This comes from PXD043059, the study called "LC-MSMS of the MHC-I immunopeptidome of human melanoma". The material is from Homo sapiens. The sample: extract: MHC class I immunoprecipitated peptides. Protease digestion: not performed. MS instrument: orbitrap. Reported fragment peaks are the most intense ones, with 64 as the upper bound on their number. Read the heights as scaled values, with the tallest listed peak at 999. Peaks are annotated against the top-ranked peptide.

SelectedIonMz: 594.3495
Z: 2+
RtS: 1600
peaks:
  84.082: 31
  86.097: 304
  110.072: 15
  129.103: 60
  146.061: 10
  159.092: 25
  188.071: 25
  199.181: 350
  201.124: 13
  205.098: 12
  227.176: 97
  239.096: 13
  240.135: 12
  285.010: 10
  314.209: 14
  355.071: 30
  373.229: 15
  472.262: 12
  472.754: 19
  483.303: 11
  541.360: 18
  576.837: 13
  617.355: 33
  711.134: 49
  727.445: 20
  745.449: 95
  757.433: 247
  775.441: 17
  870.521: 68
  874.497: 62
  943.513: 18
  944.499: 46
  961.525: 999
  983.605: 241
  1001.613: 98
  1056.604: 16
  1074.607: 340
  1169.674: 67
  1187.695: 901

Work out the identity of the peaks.
imm K-NH3 84.08, imm L/I 86.10, imm W 159.09, a2 199.18, internal IS 201.12, y1 205.10, b2 227.18, b3 314.21, y5²⁺ 373.23, y7-H2O²⁺ 472.26, y7-NH3²⁺ 472.75, b8-H2O²⁺ 483.30, internal KRQK 541.36, y4 617.36, b6 727.45, y5 745.45, y6 874.50, y7-H2O 943.51, y7-NH3 944.50, y7 961.53, b8 983.61, y8-H2O 1056.60, y8 1074.61, precursor 1187.70

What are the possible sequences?
IISEKRQKW, 0.99

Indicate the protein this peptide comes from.
Chromodomain-helicase-DNA-binding protein 7 (CHD7, Q9P2D1), residues 1958 to 1966.

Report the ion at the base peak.
m/z 961.525 is labelled y7, which refers to the last 7 residues (SEKRQKW), charge 1+.